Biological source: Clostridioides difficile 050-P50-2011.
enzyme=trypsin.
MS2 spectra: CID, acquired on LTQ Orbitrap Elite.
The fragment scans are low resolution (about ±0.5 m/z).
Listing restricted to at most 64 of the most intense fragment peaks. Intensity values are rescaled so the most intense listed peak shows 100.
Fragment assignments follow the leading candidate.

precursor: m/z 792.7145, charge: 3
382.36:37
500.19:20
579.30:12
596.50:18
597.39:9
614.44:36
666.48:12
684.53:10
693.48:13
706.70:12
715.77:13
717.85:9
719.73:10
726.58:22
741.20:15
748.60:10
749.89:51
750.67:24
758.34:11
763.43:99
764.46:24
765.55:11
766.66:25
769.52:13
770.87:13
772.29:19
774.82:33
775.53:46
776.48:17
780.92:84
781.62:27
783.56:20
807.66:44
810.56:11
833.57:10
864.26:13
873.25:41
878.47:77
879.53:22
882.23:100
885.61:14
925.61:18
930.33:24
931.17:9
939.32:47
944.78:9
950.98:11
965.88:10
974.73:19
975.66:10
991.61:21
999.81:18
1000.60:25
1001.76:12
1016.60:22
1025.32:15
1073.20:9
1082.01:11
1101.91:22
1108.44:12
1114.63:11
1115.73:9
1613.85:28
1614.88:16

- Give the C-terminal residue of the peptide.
  It is arginine (R).

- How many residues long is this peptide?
  23 residues in total.

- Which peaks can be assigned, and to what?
  882.23 -> y17²⁺ | 763.43 -> y7 | 878.47 -> y8 | 749.89 -> b15²⁺ | 939.32 -> y18²⁺ | 807.66 -> b16²⁺ | 382.36 -> y7²⁺ | 614.44 -> b6 | 1613.85 -> b16 | 764.46 -> y7 iso1 | 726.58 -> y14²⁺ | 1101.91 -> b22²⁺ | 879.53 -> y8 iso1 | 991.61 -> y9 | 500.19 -> b5 | 974.73 -> y19²⁺ | 925.61 -> b9 | 999.81 -> b20²⁺ | 1614.88 -> b16 iso1 | 1025.32 -> y20²⁺ | 693.48 -> b14²⁺ or b7-H2O | 579.30 -> y5 | 666.48 -> y6 | 810.56 -> b8 | 1082.01 -> y21²⁺ | 684.53 -> b14-H2O²⁺ | 833.57 -> y16²⁺

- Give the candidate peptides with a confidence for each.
  - VDLTANPVDSTGTNLDPSAEGFR (confident, 99%)

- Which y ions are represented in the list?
  y5, y6, y7, y8, y9, y14, y16, y17, y18, y19, y20 and y21.

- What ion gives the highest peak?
  Ion: y17²⁺. m/z: 882.23. Corresponds to the last 17 residues (PVDSTGTNLDPSAEGFR), charge 2+.

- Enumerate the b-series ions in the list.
  b5, b6, b8, b9, b15, b16, b20 and b22.